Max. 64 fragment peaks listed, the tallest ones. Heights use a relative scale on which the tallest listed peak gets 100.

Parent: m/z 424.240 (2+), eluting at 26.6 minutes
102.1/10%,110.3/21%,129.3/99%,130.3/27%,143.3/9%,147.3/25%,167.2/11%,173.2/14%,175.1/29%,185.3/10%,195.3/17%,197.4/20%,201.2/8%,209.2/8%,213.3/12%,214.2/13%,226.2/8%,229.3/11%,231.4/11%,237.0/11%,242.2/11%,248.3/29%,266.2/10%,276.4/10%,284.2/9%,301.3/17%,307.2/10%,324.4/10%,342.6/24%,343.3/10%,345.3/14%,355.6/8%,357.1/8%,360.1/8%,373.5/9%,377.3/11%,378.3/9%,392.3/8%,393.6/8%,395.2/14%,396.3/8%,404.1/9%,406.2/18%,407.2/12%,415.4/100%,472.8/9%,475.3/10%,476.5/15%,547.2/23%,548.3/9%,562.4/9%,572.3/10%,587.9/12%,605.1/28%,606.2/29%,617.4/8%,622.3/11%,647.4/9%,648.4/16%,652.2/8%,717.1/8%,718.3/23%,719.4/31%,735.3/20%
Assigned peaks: 129.3 = y1-18 | 147.3 = y1 | 214.2 = a2 | 242.2 = b2 | 276.4 = y2 | 345.3 = a3 | 404.1 = y3 | 415.4 = precursor-18^2 | 475.3 = y4 | 572.3 = b5 | 606.2 = y5 | 719.4 = y6
Possible identities: {"KIMAQEK": "60%", "KIVEAC[+57.0215]K": "40%"}
Neutral mass: 846.465 Da

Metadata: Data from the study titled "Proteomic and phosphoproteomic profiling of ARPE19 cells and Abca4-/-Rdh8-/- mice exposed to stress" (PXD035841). Species in the dataset: Homo sapiens and Mus musculus. Recorded for this sample: genotype: Abca4-/-Rdh8-/- double knockout; material: retina. The peptides come from proteins digested with trypsin. Peptides were fragmented with HCD and the spectra were recorded on Orbitrap Fusion Lumos. Fragment masses are of low resolution, good to about 0.5 m/z.